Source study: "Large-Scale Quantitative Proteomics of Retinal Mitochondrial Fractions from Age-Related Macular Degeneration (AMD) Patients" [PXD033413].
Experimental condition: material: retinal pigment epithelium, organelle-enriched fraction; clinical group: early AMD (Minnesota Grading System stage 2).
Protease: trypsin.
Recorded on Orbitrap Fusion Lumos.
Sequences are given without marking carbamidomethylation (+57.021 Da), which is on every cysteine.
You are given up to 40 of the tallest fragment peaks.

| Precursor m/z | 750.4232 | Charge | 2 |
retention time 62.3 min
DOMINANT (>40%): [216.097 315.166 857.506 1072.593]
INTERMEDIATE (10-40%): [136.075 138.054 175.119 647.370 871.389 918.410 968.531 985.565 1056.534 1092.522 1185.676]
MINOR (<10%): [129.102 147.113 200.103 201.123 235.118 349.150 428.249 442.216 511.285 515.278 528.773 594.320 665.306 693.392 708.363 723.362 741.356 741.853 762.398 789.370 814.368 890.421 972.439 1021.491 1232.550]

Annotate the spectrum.
147.113 is y1 +K | 647.370 is y6 | 857.506 is y8 +PL | 985.565 is y9 +Q | 1072.593 is y10 +S | 1185.676 is y11 +L | 216.097 is b2 +TN | 315.166 is b3 +V | 428.249 is b4 +L | 515.278 is b5 +S | 129.102 is y1-H2O | 968.531 is y9-NH3 | 723.362 is b7-NH3 | 200.103 is internal QA | 201.123 is internal LS | 511.285 is internal PLTQA

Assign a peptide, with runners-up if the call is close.
1. TNVLSQPLTQATVK, probability 99%

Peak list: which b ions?
b2, b3, b4 and b5.

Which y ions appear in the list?
y1, y6, y8, y9, y10 and y11.

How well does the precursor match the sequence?
Compared with the calculated m/z (750.4250), the error amounts to -2.4 ppm.